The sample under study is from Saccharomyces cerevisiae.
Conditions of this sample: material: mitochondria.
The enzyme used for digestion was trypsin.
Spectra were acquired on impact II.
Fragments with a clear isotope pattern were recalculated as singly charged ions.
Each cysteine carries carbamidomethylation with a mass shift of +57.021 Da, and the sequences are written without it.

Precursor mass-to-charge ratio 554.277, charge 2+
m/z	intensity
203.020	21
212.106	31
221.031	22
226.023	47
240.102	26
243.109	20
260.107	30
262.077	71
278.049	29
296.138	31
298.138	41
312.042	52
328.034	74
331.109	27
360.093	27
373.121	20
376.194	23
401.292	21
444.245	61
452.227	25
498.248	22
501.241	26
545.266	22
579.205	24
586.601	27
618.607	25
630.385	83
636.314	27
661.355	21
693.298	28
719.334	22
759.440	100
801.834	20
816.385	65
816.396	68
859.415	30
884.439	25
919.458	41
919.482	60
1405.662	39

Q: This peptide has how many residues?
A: The peptide is 9 residues long.

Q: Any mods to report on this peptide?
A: No, nothing to report.

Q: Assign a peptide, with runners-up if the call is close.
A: STCETQILR
Assignment confidence: high, 99%

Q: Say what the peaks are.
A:
331.109	b3-H2O
401.292	y3
545.266	parent-H2O(2+)
579.205	b5
630.385	y5
759.440	y6
919.458	y7

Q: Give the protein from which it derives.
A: Phospholipase D1 (SPO14, P36126), residues 935 to 943.